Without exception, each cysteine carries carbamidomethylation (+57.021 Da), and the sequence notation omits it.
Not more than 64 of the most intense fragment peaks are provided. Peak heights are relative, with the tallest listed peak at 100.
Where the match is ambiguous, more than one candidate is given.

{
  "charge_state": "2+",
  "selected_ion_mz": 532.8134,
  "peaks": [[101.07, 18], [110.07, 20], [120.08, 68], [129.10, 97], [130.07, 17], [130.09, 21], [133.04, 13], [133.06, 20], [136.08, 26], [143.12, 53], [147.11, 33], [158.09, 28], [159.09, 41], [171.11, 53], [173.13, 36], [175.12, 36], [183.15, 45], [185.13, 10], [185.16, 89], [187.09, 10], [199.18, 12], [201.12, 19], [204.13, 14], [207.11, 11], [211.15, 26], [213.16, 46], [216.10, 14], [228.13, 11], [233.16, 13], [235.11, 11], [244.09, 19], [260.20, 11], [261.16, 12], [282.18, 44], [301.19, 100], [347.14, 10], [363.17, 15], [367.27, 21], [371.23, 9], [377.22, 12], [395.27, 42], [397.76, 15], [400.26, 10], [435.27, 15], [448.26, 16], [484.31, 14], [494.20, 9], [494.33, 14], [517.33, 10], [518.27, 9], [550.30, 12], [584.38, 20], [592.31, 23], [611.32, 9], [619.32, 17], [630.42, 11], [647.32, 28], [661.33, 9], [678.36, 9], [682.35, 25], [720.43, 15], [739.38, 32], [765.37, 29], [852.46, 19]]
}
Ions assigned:
- imm. Q, 101.07
- imm. F, 120.08
- y1-H2O, 129.10
- y1-NH3, 130.09
- y1, 147.11
- a2, 185.16
- b2, 213.16
- SQM internal, 347.14
- FSQ internal, 363.17
- y3, 377.22
- FSQM internal, 494.20
- y5, 592.31
- y6, 739.38
- y7, 852.46
Best candidate: VLIFSQMVK [0.99]
Mods: none; Calculated mass: 1063.6100 Da; Error: +2.1 ppm; Share of listed intensity explained: 31%; Bond coverage: 5 of 8; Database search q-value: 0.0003; Observed mass: 1063.612 Da

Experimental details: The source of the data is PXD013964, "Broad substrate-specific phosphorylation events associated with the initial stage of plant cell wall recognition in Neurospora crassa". The material is from Neurospora crassa. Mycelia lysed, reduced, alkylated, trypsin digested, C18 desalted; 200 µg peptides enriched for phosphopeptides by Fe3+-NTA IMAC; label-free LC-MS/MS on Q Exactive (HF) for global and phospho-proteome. Sample details: strain: FGSC 2489; genotype: wild type; medium: Vogel's salts, pre-grown on 2% sucrose; treatment: cellobiose; dose: 0.5%; time: 2 minute. Protein digestion was performed with trypsin.